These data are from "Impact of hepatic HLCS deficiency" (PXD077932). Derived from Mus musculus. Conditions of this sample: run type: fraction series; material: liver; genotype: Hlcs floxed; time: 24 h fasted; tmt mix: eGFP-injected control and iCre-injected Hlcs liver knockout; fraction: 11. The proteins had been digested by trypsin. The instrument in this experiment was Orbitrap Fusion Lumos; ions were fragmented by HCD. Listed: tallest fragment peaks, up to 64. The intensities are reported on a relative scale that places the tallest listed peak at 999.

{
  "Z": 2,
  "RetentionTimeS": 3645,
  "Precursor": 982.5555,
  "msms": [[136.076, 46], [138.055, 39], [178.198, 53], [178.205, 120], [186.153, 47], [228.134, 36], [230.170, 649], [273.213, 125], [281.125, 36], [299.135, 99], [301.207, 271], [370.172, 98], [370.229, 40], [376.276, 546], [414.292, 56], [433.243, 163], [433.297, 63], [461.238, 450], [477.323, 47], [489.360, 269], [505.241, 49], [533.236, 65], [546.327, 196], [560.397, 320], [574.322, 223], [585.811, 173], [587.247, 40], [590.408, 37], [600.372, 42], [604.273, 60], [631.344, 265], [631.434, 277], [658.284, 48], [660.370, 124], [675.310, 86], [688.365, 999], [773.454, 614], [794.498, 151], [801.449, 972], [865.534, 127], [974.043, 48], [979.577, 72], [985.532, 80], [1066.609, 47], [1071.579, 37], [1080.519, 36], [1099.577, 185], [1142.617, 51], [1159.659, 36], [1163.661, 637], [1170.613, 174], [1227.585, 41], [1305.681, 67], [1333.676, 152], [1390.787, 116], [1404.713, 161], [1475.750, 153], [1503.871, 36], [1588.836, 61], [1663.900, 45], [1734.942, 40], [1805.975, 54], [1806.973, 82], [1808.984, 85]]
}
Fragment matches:
y1 +K[TMT6plex]	376.28
y2 +I	489.36
y3 +A	560.40
y4 +A	631.43
y5 +Y	794.50
y6 +A	865.53
y7 +N	979.58
y8 +S	1066.61
y9 +P	1163.66
y12 +GGL	1390.79
y13 +L	1503.87
y14 +C[Carbamidomethyl]	1663.90
b1 +[TMT6plex]-A	301.21
b2 +C[Carbamidomethyl]	461.24
b3 +L	574.32
b4 +G	631.34
b5 +G	688.37
b6 +L	801.45
b8 +PS	985.53
b9 +N	1099.58
b10 +A	1170.61
b11 +Y	1333.68
b12 +A	1404.71
b13 +A	1475.75
b14 +I	1588.84
a1	273.21
a2	433.24
a3	546.33
a5	660.37
a6	773.45
a9	1071.58
a10	1142.62
a11	1305.68
p-NH3^2	974.04
LGG internal	228.13
PSN-H2O internal	281.13
PSN internal	299.14
PSNA internal	370.17
PSNAY internal	533.24
PSNAYA internal	604.27
imm(Y)	136.08
tag ion	230.17
Best candidate: [TMT6plex]-AC[Carbamidomethyl]LGGLPSNAYAAIK[TMT6plex] (very strong)
Modifications: a TMT 6/10/11-plex tag on the N-terminus, carbamidomethylation on C2 and a TMT 6/10/11-plex tag on K15
Formula: C82[13C]8H148N20[15N]2O24S
Precursor error: -0.1 ppm
Intensity explained: 88%
Cleavages seen: 14 of 14
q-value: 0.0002
From protein: Cathepsin F (Ctsf, Q9R013)
Protein positions: 310-324
Residues whose order the peaks leave open: none